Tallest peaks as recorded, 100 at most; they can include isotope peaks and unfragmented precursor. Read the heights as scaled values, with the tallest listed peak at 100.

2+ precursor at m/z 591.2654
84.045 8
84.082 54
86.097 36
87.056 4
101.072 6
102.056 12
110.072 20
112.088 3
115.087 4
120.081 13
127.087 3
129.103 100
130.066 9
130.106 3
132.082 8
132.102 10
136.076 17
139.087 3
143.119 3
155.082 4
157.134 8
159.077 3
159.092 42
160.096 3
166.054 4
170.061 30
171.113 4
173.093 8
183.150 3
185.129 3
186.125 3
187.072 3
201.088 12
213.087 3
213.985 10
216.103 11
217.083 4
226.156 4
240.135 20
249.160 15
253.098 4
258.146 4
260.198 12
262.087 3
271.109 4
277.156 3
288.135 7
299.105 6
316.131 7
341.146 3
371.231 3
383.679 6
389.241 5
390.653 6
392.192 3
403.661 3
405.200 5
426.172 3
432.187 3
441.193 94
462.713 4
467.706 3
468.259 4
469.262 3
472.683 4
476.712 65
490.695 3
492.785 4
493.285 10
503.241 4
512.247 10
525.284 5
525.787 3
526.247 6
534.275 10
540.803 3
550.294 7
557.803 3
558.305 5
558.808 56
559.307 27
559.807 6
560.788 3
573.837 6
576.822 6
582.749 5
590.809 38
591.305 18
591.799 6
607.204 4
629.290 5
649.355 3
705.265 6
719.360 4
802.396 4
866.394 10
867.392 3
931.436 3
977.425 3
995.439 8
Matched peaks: 132.102 y1, 260.198 y2, 389.241 y3, 719.360 y6, 866.394 y7, 995.439 y8, 316.131 b2, 371.231 y3-H2O, 802.396 y7-CH4SO, 931.436 y8-CH4SO, 977.425 y8-H2O, 288.135 a2, 582.749 parent-NH3^2, 84.045 immonium E-H2O, 84.082 immonium K-NH3, 86.097 immonium L/I, 87.056 immonium N, 102.056 immonium E, 159.092 immonium W, 160.096 immonium W 13C, 867.392 y7 13C
Possible peptides:
#1 WEM(+15.99)NSEEKL, probability 99%
Formula: C50H76N12O19S
Monoisotopic mass: 1180.5070 Da
Precursor mass error: +7.8 ppm
Intensity explained: 22%
Taxon: Homo sapiens
Neutral mass: 1180.516 Da
Order taken from the database: N4-E6

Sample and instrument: Sample: Homo sapiens. Experimental condition: strain: HAP1; material: cultured cells; extract: HLA class I immunopeptides (W6/32 immunoprecipitation). The peptides were measured without protease digestion. Tandem mass spectra were obtained on Q Exactive HF by means of HCD fragmentation.